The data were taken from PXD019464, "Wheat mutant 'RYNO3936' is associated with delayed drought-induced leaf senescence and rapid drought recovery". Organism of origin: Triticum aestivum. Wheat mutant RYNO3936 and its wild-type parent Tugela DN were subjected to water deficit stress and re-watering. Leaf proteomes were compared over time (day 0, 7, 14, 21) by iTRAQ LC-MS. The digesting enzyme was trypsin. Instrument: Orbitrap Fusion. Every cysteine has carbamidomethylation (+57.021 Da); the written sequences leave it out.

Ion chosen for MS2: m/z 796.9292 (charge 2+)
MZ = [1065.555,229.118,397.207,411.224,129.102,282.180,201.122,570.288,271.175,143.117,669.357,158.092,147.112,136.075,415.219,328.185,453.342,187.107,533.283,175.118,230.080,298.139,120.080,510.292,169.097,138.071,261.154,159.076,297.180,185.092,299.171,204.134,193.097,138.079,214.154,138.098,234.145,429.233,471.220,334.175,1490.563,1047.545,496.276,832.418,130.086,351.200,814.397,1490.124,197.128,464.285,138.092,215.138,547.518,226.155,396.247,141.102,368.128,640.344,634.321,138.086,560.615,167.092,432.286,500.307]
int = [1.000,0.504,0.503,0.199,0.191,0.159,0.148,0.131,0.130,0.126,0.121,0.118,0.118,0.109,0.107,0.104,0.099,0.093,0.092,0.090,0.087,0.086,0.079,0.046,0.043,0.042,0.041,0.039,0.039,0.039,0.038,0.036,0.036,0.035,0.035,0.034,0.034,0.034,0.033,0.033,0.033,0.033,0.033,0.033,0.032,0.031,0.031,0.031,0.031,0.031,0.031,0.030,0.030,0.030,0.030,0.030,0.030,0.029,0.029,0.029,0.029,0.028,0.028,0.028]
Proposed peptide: VEVSIPTGSQVVYSK
How sure: 0.99
Calculated mass: 1591.8457 Da; Cleavages seen: 8 of 14; Measured neutral mass: 1591.844 Da
Fragment assignments:
y1	147.112
y2	234.145
y3	397.207
y4	496.276
y10	1065.555
y10(2+)	533.283
b2	229.118
b3	328.185
b4	415.219
y1-H2O	129.102
y1-NH3	130.086
y10-H2O	1047.545
b5-H2O	510.292
a2	201.122
internal TG	159.076
internal VS-H2O	169.097
internal VS	187.107
internal EVSI	429.233
internal PTGSQ	471.220
internal PTGSQV	570.288
imm(Y)	136.075